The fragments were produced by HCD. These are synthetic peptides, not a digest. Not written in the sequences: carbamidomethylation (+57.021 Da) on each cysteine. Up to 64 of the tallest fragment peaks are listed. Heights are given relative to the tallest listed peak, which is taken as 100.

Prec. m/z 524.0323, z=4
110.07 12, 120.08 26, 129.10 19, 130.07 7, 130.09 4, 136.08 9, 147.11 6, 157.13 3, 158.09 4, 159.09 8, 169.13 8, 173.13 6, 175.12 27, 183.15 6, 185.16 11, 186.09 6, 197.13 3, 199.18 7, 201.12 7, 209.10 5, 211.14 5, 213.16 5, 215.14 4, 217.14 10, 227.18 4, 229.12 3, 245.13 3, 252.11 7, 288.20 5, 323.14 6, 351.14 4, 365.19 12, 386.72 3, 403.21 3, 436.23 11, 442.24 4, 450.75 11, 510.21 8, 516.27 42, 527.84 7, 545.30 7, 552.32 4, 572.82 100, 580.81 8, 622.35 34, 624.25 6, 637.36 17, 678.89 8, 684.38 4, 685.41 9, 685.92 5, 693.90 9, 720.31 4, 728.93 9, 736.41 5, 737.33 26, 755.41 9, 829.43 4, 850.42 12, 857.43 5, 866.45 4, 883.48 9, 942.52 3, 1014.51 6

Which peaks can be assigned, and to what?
{"y1": 175.12, "y2": 288.20, "y4": 545.30, "y6 2+": 386.72, "y7 2+": 450.75, "y8 2+": 516.27, "y9 2+": 572.82, "y10 2+": 622.35, "y11 2+": 678.89, "b3": 365.19, "b4": 436.23, "b6": 737.33, "b7": 850.42, "y1-NH3": 158.09, "y5-NH3": 684.38, "y6-NH3": 755.41, "y7-NH3": 883.48, "y7-NH3 2+": 442.24, "y8-NH3": 1014.51, "b6-NH3": 720.31, "int LV-CO": 185.16, "int DL-CO": 201.12, "int HA": 209.10, "int LV": 213.16, "int LM-CO": 217.14, "int DL": 229.12, "int LM": 245.13, "int NH": 252.11, "int NHA": 323.14, "int HAWD": 510.21, "immonium H": 110.07, "immonium W": 159.09}

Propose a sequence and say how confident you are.
INHAWDLVLMQAREQLR
Probability: 0.99